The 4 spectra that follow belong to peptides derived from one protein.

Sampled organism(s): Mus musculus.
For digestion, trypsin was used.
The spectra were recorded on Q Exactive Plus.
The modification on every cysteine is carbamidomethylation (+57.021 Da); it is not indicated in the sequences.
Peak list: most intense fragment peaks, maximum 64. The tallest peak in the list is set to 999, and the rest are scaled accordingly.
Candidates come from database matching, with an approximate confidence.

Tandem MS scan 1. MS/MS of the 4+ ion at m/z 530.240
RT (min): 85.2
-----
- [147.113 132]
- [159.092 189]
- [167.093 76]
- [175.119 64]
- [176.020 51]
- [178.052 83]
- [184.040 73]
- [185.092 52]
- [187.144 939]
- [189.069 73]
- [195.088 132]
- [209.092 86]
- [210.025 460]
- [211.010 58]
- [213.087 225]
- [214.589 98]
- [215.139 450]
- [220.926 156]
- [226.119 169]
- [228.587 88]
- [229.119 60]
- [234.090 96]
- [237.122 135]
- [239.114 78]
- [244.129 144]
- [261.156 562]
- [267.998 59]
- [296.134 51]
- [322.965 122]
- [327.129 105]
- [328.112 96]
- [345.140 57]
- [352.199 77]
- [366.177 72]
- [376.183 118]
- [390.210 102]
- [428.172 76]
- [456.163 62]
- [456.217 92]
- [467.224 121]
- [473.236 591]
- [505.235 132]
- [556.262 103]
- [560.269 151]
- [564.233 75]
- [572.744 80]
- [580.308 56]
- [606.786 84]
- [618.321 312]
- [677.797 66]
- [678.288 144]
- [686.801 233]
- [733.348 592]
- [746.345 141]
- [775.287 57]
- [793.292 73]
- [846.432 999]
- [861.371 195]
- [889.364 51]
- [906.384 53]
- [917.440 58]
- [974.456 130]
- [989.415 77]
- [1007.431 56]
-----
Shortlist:
1. CTGHSSYITHLDWSPDNK, near certain, 99%
Labelled peaks:
147.113 y1
261.156 y2
376.183 y3
473.236 y4
237.122 y4^2+
560.269 y5
746.345 y6
861.371 y7
974.456 y8
556.262 y9^2+
606.786 y10^2+
456.163 b4
228.587 b4^2+
793.292 b7
906.384 b8
1007.431 b9
572.744 b10^2+
686.801 b12^2+
244.129 y2-NH3
775.287 b7-H2O
989.415 b9-H2O
677.797 b12-H2O^2+
234.090 a2
428.172 a4
296.134 int(TGH)
327.129 int(PDN)
352.199 int(ITH)
366.177 int(HLD)
467.224 int(THLD)
159.092 immonium W

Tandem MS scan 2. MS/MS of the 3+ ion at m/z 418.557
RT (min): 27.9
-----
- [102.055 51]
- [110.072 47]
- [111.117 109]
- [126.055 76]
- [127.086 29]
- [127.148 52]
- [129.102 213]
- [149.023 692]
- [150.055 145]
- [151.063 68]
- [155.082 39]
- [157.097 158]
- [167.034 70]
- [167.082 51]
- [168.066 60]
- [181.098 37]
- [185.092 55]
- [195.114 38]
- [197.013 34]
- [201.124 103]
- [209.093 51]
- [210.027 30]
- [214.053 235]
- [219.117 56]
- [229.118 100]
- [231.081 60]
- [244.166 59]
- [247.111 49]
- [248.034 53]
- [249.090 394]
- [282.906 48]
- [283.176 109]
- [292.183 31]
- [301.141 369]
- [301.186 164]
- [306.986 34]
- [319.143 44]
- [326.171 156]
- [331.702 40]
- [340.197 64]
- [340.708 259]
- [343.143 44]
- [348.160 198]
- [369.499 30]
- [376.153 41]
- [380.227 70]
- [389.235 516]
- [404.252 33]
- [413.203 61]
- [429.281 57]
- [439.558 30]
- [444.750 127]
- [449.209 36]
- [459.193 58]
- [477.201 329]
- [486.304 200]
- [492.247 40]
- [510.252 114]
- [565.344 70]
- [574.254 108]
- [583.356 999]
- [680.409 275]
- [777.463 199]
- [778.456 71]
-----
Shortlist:
1. TM[Oxidation]VEPPPGKGPK, near certain, 99%
Labelled peaks:
244.166 y2
301.186 y3
429.281 y4
486.304 y5
583.356 y6
292.183 y6^2+
680.409 y7
340.708 y7^2+
777.463 y8
389.235 y8^2+
249.090 b2
348.160 b3
477.201 b4
574.254 b5
129.102 y1-H2O
283.176 y3-H2O
444.750 y9-H2O^2+
185.092 b2-CH4SO
231.081 b2-H2O
413.203 b4-CH4SO
459.193 b4-H2O
449.209 a4
127.086 int(PG-CO)
155.082 int(PG)
195.114 int(PP)
201.124 int(VE-CO)
219.117 int(M[Oxidation]V-CO)
229.118 int(VE)
247.111 int(M[Oxidation]V)
326.171 int(VEP)
340.197 int(PGKG)
376.153 int(M[Oxidation]VE)
380.227 int(PPGK)
102.055 immonium E

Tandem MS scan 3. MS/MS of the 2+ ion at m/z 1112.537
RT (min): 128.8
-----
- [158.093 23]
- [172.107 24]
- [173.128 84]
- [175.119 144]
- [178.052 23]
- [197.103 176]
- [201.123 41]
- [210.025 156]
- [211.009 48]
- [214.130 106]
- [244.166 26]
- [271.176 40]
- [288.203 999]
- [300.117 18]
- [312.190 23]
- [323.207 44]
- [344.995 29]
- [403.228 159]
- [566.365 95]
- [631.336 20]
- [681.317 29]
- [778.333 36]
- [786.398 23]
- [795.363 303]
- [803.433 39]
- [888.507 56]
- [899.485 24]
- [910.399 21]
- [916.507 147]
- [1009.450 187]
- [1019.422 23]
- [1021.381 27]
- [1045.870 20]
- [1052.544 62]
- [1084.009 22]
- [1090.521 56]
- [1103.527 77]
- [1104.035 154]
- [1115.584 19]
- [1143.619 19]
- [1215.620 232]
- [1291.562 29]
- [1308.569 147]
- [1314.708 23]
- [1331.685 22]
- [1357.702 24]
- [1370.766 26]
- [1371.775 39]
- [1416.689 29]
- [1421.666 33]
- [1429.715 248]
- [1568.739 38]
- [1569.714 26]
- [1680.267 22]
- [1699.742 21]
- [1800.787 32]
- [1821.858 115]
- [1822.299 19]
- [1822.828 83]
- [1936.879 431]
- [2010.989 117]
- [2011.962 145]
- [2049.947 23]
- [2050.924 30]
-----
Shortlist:
1. GRPITMFIPSDVDNYDDIR, near certain, 99%
Labelled peaks:
175.119 y1
288.203 y2
403.228 y3
681.317 y5
795.363 y6
910.399 y7
1009.450 y8
1308.569 y11
1421.666 y12
1568.739 y13
1699.742 y14
1800.787 y15
1084.009 y18^2+
214.130 b2
803.433 b7
916.507 b8
1215.620 b11
1314.708 b12
1429.715 b13
1821.858 b16
1936.879 b17
2049.947 b18
158.093 y1-NH3
271.176 y2-NH3
778.333 y6-NH3
1291.562 y11-NH3
197.103 b2-NH3
786.398 b7-NH3
899.485 b8-NH3
888.507 a8
1103.527 p-H2O^2+
1104.035 p-NH3^2+
300.117 int(PSD)
312.190 int(PIT)

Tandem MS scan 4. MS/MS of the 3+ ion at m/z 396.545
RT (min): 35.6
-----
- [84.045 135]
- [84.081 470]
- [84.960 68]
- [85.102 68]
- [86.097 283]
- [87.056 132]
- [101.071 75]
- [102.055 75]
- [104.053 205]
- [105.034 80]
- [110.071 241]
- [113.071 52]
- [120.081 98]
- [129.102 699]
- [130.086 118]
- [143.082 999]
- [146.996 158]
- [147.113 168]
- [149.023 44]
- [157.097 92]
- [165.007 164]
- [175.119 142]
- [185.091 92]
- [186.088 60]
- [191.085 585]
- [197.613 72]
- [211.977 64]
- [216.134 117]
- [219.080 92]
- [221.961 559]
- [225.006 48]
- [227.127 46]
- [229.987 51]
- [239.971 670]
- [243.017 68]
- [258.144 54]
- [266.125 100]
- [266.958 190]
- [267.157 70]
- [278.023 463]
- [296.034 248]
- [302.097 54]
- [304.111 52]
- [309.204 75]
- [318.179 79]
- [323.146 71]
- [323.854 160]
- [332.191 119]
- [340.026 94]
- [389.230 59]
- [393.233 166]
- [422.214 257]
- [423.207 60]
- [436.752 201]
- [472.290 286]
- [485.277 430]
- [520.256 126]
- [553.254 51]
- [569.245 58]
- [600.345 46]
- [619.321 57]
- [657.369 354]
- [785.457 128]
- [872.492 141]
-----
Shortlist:
1. SMPSKGQPSLR, near certain, 99%
Labelled peaks:
175.119 y1
472.290 y4
600.345 y5
657.369 y6
785.457 y7
393.233 y7^2+
872.492 y8
436.752 y8^2+
485.277 y9^2+
323.854 y9^3+
219.080 b2
191.085 a2
84.045 immonium Q-NH3
84.081 immonium K-NH3
86.097 immonium L/I
101.071 immonium Q
104.053 immonium M

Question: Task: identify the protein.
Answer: Echinoderm microtubule-associated protein-like 4 (Eml4, Q3UMY5).

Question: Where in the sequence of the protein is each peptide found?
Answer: SMPSKGQPSLR (65-75), GRPITMFIPSDVDNYDDIR (244-262), TMVEPPPGKGPK (496-507), CTGHSSYITHLDWSPDNK (728-745).

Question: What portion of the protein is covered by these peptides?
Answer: Coverage: 60 of 988 residues, 6%.